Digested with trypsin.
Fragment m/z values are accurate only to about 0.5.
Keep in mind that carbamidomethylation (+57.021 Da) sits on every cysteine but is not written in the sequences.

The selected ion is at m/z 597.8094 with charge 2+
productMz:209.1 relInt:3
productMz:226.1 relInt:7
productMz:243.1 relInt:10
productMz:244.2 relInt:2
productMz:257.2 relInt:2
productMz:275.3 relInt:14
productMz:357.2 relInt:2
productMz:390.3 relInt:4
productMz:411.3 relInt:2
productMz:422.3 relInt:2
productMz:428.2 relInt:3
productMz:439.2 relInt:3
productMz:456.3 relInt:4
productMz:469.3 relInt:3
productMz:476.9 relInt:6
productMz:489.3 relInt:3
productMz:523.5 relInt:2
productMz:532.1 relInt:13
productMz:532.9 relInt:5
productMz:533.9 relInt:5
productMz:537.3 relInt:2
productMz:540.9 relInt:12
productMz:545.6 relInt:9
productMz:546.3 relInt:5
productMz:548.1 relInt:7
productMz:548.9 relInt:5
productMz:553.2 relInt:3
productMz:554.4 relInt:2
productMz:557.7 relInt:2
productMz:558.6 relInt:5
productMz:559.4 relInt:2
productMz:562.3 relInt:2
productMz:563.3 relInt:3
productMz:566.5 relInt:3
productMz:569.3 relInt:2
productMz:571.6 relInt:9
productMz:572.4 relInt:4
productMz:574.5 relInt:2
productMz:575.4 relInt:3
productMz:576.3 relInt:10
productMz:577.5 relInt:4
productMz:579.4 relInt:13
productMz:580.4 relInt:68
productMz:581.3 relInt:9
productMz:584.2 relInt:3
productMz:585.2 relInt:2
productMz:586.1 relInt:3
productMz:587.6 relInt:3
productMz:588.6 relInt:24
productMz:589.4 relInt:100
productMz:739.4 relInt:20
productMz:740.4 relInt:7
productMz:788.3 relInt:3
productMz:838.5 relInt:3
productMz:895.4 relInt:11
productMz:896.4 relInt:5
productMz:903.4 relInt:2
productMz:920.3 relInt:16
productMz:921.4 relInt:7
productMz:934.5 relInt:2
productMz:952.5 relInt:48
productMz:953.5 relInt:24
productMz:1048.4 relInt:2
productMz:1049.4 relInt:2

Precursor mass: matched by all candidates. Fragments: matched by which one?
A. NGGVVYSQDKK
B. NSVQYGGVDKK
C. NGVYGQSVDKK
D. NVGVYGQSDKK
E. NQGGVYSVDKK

E: NQGGVYSVDKK. For the b and y ions, the match counts are 5 for A, 7 for B, 7 for C, 7 for D and 15 for E.

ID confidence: 99%
Assigned peaks: b2-NH3+ (226.1); b2+ (243.1); y2-H2O+ (257.2); y2+ (275.3); b4+ (357.2); y3+ (390.3); a5+ (428.2); b5-NH3+ (439.2); b5+ (456.3); y4+ (489.3); y10++ (540.9); y5+ (576.3); y5+ M+1 (577.5); precursor-H2O++ (588.6); y6+ (739.4); y6+ M+1 (740.4); b8-NH3+ (788.3); y7+ (838.5); y8+ (895.4); y8+ M+1 (896.4); b9-NH3+ (903.4); b9+ (920.3); b9+ M+1 (921.4); y9-H2O+ (934.5); y9+ (952.5); y9+ M+1 (953.5); b10+ (1048.4)